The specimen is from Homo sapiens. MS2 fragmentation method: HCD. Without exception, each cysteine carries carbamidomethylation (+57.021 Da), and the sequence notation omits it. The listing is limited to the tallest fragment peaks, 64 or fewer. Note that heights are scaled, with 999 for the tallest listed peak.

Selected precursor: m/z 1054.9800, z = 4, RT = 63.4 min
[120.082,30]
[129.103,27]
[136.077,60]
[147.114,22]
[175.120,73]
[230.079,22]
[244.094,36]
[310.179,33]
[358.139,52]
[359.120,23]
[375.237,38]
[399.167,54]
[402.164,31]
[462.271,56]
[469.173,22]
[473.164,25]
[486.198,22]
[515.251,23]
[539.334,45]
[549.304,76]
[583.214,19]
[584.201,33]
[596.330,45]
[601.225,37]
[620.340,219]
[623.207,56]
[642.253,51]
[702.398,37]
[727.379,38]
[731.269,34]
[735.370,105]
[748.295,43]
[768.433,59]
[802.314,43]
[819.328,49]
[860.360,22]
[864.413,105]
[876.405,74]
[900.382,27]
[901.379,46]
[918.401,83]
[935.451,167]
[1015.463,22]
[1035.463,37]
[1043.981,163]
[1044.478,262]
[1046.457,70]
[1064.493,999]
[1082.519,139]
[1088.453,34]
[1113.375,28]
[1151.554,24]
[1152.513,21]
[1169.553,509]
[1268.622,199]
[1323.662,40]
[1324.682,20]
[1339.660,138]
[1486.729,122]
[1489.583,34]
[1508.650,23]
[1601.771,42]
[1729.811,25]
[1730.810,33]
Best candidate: AEDDPLQ[+0.9840]AKAYEADAQEQRGANDQDFAVSFAEDASSSLR (confidence 15%); or AEDDPLQAKAYEADAQEQRGAN[+0.9840]DQDFAVSFAEDASSSLR (confidence 15%); or AEDDPLQAKAYEADAQEQ[+0.9840]RGANDQDFAVSFAEDASSSLR (confidence 15%); or AEDDPLQAKAYEADAQ[+0.9840]EQRGANDQDFAVSFAEDASSSLR (confidence 15%)
Annotation, assuming the first:
[120.082,30] [imm(F)]
[129.103,27] [?]
[136.077,60] [imm(Y)]
[147.114,22] [?]
[175.120,73] [y1]
[230.079,22] [int(ND)]
[244.094,36] [int(DQ)]
[310.179,33] [?]
[358.139,52] [int(NDQ)]
[359.120,23] [int(DQD)]
[375.237,38] [y3]
[399.167,54] [?]
[402.164,31] [?]
[462.271,56] [y4]
[469.173,22] [?]
[473.164,25] [int(NDQD)]
[486.198,22] [?]
[515.251,23] [?]
[539.334,45] [?]
[549.304,76] [y5]
[583.214,19] [?]
[584.201,33] [?]
[596.330,45] [?]
[601.225,37] [?]
[620.340,219] [y6]
[623.207,56] [?]
[642.253,51] [?]
[702.398,37] [?]
[727.379,38] [?]
[731.269,34] [?]
[735.370,105] [y7]
[748.295,43] [?]
[768.433,59] [?]
[802.314,43] [?]
[819.328,49] [?]
[860.360,22] [?]
[864.413,105] [y8]
[876.405,74] [?]
[900.382,27] [?]
[901.379,46] [?]
[918.401,83] [?]
[935.451,167] [y9]
[1015.463,22] [y19²⁺]
[1035.463,37] [y20-NH3²⁺]
[1043.981,163] [y20²⁺]
[1044.478,262] [y20²⁺ 13C]
[1046.457,70] [?]
[1064.493,999] [?]
[1082.519,139] [y10]
[1088.453,34] [?]
[1113.375,28] [?]
[1151.554,24] [?]
[1152.513,21] [?]
[1169.553,509] [y11]
[1268.622,199] [y12]
[1323.662,40] [?]
[1324.682,20] [?]
[1339.660,138] [y13]
[1486.729,122] [y14]
[1489.583,34] [?]
[1508.650,23] [?]
[1601.771,42] [y15]
[1729.811,25] [y16]
[1730.810,33] [y16 13C]